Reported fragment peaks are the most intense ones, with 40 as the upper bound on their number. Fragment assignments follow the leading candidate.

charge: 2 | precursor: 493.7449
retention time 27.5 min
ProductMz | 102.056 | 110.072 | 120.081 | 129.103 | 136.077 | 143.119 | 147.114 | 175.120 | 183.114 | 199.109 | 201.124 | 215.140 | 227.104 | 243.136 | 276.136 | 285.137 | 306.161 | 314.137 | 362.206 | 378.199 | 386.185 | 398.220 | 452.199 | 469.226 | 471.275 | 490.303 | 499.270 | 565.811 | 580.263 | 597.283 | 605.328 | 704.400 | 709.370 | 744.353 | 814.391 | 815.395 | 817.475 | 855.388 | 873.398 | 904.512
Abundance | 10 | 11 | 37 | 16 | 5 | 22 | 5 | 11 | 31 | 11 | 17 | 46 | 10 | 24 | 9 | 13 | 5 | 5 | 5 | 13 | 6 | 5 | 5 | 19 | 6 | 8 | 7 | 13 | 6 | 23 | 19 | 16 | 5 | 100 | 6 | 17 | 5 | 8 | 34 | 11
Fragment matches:
- 175.120: y1
- 306.161: y2
- 469.226: y3
- 597.283: y4
- 744.353: y5
- 873.398: y6
- 243.136: b2
- 452.199: y3-17
- 580.263: y4-17
- 855.388: y6-18
- 215.140: a2
- 362.206: a3
- 276.136: int(FQ)
- 102.056: E immonium
- 120.081: F immonium
- 136.077: Y immonium
Suggested sequence: LEFQYMR
Match probability: 99%
Modifications: none; Mass error: +6.2 ppm; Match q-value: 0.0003; From protein: Glyoxalase (C3Y92_05065, A0A4P6HIK6); Residues: 130-136
Looks chimeric with: EVIFHTLPESLVDKNTK/4 at m/z 493.27, with y1 147.114, y4 490.303, y5 605.328, y6 704.400, y8 904.512

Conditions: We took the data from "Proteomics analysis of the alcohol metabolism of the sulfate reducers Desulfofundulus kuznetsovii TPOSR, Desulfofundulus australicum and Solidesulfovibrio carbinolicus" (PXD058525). Experimental condition: material: cells; genotype: wild type; treatment: electron donor: methanol; dose: 20 mM; medium: sulfate basal medium with cobalt and vitamin B12; time: mid-exponential phase. Protease: trypsin. Mass spectrometer Orbitrap Exploris 480, fragmentation HCD.